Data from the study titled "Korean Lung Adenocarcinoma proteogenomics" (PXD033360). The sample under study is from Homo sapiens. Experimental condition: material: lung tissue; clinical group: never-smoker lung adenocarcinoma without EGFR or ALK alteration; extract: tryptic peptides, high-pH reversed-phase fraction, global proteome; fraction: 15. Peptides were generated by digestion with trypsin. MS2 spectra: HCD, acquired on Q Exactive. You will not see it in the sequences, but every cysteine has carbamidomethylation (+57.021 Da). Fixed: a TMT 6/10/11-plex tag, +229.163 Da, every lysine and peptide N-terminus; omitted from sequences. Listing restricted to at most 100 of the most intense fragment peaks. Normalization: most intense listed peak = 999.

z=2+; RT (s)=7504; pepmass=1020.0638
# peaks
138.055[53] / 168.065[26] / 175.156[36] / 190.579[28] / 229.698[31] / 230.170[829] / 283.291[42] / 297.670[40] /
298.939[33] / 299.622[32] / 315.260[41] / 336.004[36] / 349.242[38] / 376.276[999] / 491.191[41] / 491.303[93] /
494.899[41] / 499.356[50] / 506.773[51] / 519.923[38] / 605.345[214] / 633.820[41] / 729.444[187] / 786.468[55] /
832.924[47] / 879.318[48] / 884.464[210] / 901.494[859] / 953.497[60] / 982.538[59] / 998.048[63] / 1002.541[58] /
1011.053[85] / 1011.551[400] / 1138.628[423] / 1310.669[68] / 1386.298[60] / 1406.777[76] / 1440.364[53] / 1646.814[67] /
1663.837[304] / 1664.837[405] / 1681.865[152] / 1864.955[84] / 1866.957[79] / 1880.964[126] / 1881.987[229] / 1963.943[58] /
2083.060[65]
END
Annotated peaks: 376.276 y1+ +K, 491.303 y2+ +D, 605.345 y3+ +N, 982.538 y6+ +YTL, 1138.628 y8+ +GV, 1310.669 y10+ +GD, 499.356 b2+ +LR, 729.444 b4+ +TE, 786.468 b5+ +G, 901.494 b6+ +D, 1663.837 b13+, 884.464 b6-NH3+, 1646.814 b13-NH3+, 315.260 a1+, 1011.053 parent-H2O++, 1011.551 parent-NH3++, 230.170 intact tag, 1664.837 b13+ isotope
Potential peptides:
- LRTEGDGVYTLNDK: confident, 99%
Modifications: only the fixed ones | Mass error: +1.5 ppm | Intensity explained: 74% | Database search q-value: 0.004